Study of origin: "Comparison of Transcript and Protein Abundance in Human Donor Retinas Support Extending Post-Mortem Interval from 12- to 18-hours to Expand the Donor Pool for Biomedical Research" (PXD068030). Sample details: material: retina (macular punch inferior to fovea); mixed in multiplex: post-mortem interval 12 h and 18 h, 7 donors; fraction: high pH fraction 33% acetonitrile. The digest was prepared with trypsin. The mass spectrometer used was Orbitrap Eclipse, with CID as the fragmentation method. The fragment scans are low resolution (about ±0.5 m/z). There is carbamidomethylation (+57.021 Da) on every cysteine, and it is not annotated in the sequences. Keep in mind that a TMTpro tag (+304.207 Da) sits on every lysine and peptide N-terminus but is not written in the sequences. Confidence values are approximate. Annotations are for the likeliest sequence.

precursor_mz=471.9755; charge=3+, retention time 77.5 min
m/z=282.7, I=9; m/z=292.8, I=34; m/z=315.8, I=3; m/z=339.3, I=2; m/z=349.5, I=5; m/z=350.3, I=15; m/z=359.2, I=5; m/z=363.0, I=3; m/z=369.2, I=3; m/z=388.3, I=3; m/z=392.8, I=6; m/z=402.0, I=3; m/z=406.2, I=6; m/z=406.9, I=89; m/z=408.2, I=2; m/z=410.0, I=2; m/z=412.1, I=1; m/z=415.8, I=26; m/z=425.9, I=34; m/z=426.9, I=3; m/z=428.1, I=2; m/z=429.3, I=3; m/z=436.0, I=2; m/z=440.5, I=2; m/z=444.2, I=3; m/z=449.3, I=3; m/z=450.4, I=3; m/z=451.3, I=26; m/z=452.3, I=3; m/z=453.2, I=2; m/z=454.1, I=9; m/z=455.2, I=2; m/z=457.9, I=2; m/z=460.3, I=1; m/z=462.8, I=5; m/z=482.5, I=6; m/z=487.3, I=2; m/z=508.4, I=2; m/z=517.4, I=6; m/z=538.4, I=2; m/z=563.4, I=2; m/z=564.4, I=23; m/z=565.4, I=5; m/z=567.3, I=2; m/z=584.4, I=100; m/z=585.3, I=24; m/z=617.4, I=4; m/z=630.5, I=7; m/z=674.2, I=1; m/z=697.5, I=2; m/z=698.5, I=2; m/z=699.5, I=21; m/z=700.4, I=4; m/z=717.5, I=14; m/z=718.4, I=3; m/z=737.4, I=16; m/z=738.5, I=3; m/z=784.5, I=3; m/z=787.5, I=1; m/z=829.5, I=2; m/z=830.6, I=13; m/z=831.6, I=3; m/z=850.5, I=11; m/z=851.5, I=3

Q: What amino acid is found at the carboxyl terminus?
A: Arginine (R)

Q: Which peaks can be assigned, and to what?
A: 388.3 y3, 487.3 y4, 584.4 y5, 292.8 y5(2+), 697.5 y6, 784.5 y7, 392.8 y7(2+), 449.3 y8(2+), 517.4 b2, 630.5 b3, 717.5 b4, 830.6 b5, 415.8 b5(2+), 699.5 b4-H2O, 406.9 b5-H2O(2+), 585.3 y5 iso1, 700.4 b4-H2O iso1, 718.4 b4 iso1, 831.6 b5 iso1

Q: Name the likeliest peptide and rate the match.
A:
1) LVLSLPVNVR 99%